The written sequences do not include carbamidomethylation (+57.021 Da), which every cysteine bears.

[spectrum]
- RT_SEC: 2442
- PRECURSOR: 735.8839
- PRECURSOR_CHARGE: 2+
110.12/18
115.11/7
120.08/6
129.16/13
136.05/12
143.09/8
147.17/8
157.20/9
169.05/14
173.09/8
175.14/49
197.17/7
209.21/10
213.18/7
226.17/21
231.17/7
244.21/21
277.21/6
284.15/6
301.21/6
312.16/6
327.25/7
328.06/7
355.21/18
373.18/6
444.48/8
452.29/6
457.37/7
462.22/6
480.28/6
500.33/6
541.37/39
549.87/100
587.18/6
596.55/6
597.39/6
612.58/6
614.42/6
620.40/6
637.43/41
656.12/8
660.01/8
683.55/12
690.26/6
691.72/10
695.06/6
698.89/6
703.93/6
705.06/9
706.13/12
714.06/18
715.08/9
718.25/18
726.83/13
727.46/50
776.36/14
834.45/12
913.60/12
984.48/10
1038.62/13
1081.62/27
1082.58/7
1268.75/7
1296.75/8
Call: AATEPAHRPAFFR
How sure: secure
Lower-ranked matches: -
Modified residues: none
Formula: C67H99N21O17
Error: +0.3 ppm
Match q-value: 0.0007
Residues the ladder does not order: P5-A6, H7-R8, P9-F12
Ion assignments:
- 110.12: imm. H
- 115.11: a2
- 120.08: imm. F
- 143.09: b2
- 157.20: y1-H2O
- 175.14: y1
- 226.17: b3-H2O
- 244.21: b3
- 355.21: b4-H2O
- 373.18: b4
- 541.37: b6
- 549.87: y9²⁺
- 614.42: y10²⁺
- 620.40: y5-NH3
- 637.43: y5
- 726.83: parent-H2O²⁺
- 834.45: b8
- 913.60: b9-H2O or y7-NH3
- 984.48: b10-H2O
- 1081.62: y9-NH3
- 1082.58: y9-NH3+i
- 1268.75: a12
- 1296.75: b12

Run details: Peptides were produced with trypsin as the protease. Analysis was carried out on Orbitrap Fusion Lumos. Expect fragment mass errors of up to 0.5 m/z.